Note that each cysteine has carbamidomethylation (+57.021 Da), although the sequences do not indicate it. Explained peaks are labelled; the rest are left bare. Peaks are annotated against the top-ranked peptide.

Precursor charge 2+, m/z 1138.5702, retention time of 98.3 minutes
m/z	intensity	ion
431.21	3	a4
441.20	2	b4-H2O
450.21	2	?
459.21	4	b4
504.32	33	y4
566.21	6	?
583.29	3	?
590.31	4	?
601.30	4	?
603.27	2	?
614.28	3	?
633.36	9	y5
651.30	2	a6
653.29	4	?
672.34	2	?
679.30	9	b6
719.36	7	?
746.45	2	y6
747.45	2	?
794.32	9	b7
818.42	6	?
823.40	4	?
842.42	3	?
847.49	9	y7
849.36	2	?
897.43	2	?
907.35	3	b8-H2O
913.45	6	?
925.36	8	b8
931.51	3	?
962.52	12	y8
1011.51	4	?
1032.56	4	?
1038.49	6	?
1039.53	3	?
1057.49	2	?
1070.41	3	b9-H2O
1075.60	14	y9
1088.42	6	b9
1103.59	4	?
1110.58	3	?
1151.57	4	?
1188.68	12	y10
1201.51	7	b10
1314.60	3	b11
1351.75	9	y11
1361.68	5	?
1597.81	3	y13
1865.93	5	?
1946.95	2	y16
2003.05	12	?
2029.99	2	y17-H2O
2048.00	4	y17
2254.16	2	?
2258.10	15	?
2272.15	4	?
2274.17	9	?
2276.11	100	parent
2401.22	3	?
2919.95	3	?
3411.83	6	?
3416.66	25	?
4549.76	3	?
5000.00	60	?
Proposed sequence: IDTEGYDMYILDTLEPIFK
Estimated confidence: high
Also possible: none
Mods: none; Molecular formula: C105H158N20O34S; Calculated monoisotopic mass: 2275.0970 Da; Matched intensity: 52%; Backbone bonds with an ion: 13 of 18; Protein match: Methyltransferase FkbM domain-containing protein (IZO911_LOCUS44864, A0A815SVP0); Precursor neutral mass: 2275.126 Da; Order not fixed by the main ion series: I1-D2, G5-Y6, P16-K19

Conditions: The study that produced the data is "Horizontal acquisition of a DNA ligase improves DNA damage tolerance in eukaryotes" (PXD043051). The sample derives from Adineta vaga. Experimental condition: material: whole animal soluble protein extract. The peptides result from digestion with trypsin. Instrument used: timsTOF Pro.